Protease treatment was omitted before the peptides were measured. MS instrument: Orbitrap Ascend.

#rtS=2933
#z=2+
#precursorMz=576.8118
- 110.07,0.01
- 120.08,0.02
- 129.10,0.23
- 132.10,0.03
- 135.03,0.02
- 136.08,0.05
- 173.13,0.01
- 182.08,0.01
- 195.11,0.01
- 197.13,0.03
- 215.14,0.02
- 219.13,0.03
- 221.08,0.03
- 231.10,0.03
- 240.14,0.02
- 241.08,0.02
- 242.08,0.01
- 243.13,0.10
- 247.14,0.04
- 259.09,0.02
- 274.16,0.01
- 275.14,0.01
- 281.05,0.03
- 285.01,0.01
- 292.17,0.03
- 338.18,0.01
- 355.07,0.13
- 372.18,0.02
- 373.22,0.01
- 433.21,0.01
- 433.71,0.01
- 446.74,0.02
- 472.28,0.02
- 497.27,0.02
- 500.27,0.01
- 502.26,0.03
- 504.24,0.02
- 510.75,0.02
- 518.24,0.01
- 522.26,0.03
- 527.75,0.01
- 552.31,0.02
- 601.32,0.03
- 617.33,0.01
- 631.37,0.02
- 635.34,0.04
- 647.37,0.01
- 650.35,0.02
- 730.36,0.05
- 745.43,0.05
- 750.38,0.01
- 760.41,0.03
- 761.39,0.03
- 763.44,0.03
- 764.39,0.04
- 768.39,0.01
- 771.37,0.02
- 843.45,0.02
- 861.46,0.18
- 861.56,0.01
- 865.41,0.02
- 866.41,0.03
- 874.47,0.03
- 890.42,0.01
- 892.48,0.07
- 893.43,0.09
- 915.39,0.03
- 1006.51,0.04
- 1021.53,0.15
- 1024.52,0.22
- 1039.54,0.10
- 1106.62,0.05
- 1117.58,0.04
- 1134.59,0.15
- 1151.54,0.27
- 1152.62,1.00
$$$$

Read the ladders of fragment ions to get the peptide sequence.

Precursor neutral mass is 1151.609 Da (m/z 576.8118, charge state 2+).

y-ion series, C-terminus onward, starting at 19.018 (water plus a proton):
y1 132.10: +113.08 = L/I
y 631.37: +499.27 = a gap that this step does not resolve
y 760.41: +129.04 = E
y 861.46: +101.05 = T
y 1024.52: +163.06 = Y
Step from the final y ion to the whole peptide (MH+): 128.10 = K

b series | from N-terminus | start H+ (1.007):
b2 292.17: +291.16 = a gap that fits K + Y (order open)
b4 522.26: +230.09 = a gap that fits E + T, or M + V (order open)
b5 650.35: +128.09 = K
b6 763.44: +113.09 = L/I
b7 892.48: +129.04 = E
b8 1021.53: +129.05 = E
From the last b ion to the whole peptide (MH+ - H2O): 113.08 = L/I

The matching sequence is KYTEKLEEI, which has a calculated mass of 1151.607 Da. The mass differences alone cannot distinguish L from I.

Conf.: 99%
Assigned peaks: 132.10 [y1] | 136.08 [imm(Y)] | 243.13 [y2-H2O] | 274.16 [b2-H2O] | 275.14 [b2-NH3] | 292.17 [b2] | 372.18 [y3-H2O] | 373.22 [b6-H2O(2+)] | 446.74 [b7(2+)] | 472.28 [internal TEKL] | 500.27 [internal EKLE] | 502.26 [b8-H2O(2+)] | 504.24 [b4-H2O] | 522.26 [b4] | 631.37 [y5] | 650.35 [b5] | 745.43 [b6-H2O] | 760.41 [y6] | 763.44 [b6] | 843.45 [y7-H2O] | 861.46 [y7] | 874.47 [b7-H2O] | 892.48 [b7] | 1006.51 [y8-H2O] | 1021.53 [b8] | 1024.52 [y8] | 1152.62 [prec]